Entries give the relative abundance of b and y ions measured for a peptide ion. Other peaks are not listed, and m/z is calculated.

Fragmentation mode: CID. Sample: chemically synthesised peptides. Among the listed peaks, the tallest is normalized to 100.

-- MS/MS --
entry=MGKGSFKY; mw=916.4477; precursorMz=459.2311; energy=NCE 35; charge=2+
182.0812,61 y1
187.5965,3 b4²⁺
189.0692,5 b2
231.1125,5 b5²⁺
301.1526,1 y5²⁺
304.6467,2 b6²⁺
310.1761,17 y2
317.1642,11 b3
365.2001,40 y6²⁺
368.6942,100 b7²⁺
374.1856,9 b4
393.7109,22 y7²⁺
544.2766,7 y4
601.2980,56 y5
608.2861,60 b6
729.3930,10 y6
736.3810,96 b7
786.4145,40 y7

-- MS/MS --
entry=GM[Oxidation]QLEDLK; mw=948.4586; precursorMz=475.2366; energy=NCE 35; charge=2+
147.1128,8 y1
205.0641,27 b2
260.1969,40 y2
333.1227,19 b3
373.2082,3 y6²⁺
375.2238,31 y3
446.2068,38 b4
446.7259,12 y7²⁺
504.2664,42 y4
575.2494,14 b5
617.3505,39 y5
690.2763,30 b6
745.4091,100 y6
803.3604,22 b7

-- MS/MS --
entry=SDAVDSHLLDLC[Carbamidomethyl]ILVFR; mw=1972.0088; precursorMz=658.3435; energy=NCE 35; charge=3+
203.0663,3 b2
274.1034,7 b3
322.1874,38 y2
324.2156,6 y5²⁺
373.1718,5 b4
404.2309,11 y6²⁺
413.1905,3 b8²⁺
421.2558,77 y3
460.7729,15 y7²⁺
469.7325,5 b9²⁺
488.1987,2 b5
518.2864,8 y8²⁺
527.2460,12 b10²⁺
534.3398,100 y4
575.2308,11 b6
583.7880,41 b11²⁺
631.3705,7 y10²⁺
647.4239,56 y5
663.8033,21 b12²⁺
699.9000,2 y11²⁺
712.2897,4 b7
720.3454,95 b13²⁺
743.4160,5 y12²⁺
776.8875,96 b14²⁺
800.9294,33 y13²⁺
807.4545,41 y6
825.3737,6 b8
826.4216,71 b15²⁺
850.4636,21 y14²⁺
885.9822,30 y15²⁺
899.9558,20 b16²⁺
920.5386,4 y7
938.4578,13 b9
943.4957,1 y16²⁺
1035.5656,13 y8
1053.4847,19 b10
1148.6497,2 y9
1166.5688,10 b11
1326.5995,6 b12
1439.6835,2 b13

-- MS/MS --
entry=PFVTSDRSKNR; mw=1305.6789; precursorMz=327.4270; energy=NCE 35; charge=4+
175.1190,5 y1
209.1321,6 y3²⁺
220.8015,51 y5³⁺
245.1284,16 b2
259.1438,2 y6³⁺
288.1545,9 y7³⁺
289.1619,11 y2
321.8371,2 y8³⁺
330.6986,5 y5²⁺
340.1821,1 b9³⁺
344.1969,14 b3
354.8599,30 y9³⁺
378.1964,4 b10³⁺
388.2121,32 y6²⁺
402.2060,1 b7²⁺
403.8827,35 y10³⁺
417.2568,2 y3
431.7281,81 y7²⁺
445.2445,5 b4
482.2520,100 y8²⁺
509.7694,3 b9²⁺
531.7861,8 y9²⁺
532.2766,1 b5
647.3035,3 b6

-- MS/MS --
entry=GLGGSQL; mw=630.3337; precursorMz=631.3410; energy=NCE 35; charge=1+
260.1605,23 y2
285.1557,4 b4
347.1925,10 y3
372.1878,14 b5
404.2140,10 y4
461.2354,71 y5
500.2463,100 b6
574.3195,22 y6

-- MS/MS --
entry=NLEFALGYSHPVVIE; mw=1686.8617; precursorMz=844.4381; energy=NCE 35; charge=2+
261.1445,9 y2
357.1768,4 b3
360.2129,3 y3
504.2453,4 b4
556.3341,13 y5
557.3006,5 y10²⁺
575.2824,9 b5
615.3011,2 b11²⁺
664.8353,7 b12²⁺
688.3665,23 b6
693.3930,13 y6
714.3695,47 b13²⁺
730.8746,2 y13²⁺
745.3879,7 b7
770.9116,100 b14²⁺
780.4250,25 y7
787.4167,1 y14²⁺
908.4512,15 b8
943.4883,21 y8
995.4833,13 b9
1000.5098,65 y9
1113.5939,20 y10
1132.5422,20 b10
1184.6310,15 y11
1328.6633,17 b12
1331.6995,11 y12
1427.7318,56 b13
1460.7421,5 y13
1540.8158,3 b14